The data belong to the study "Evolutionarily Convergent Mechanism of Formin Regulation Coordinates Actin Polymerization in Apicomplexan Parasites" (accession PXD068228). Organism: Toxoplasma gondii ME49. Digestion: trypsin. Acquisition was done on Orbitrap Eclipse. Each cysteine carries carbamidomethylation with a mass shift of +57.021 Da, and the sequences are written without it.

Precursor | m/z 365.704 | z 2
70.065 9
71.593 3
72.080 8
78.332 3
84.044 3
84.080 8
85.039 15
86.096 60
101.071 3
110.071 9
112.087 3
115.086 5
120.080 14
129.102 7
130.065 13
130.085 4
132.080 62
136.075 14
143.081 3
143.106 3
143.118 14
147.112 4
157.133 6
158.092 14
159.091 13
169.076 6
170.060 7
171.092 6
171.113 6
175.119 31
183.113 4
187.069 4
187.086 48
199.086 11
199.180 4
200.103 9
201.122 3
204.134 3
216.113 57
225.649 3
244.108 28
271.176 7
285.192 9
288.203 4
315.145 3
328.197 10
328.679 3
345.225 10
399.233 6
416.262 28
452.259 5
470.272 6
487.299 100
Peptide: GWAAGIR
Conf.: confident
Intensity explained: 58%; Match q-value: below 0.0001; Measured neutral mass: 729.393 Da; Residues whose order the peaks leave open: G1-W2
Annotated peaks:
  86.096 L/I immonium
  112.087 R-NH3 immonium
  115.086 internal AA-CO
  143.081 internal AA
  143.118 internal GI-CO
  158.092 y1-NH3
  159.091 W immonium
  171.113 internal GI
  175.119 y1
  200.103 internal AAG
  216.113 a2
  244.108 b2
  271.176 y2-NH3
  288.203 y2
  315.145 b3
  328.197 y3-NH3
  328.679 y6-NH3^2
  345.225 y3
  399.233 y4-NH3
  416.262 y4
  470.272 y5-NH3
  487.299 y5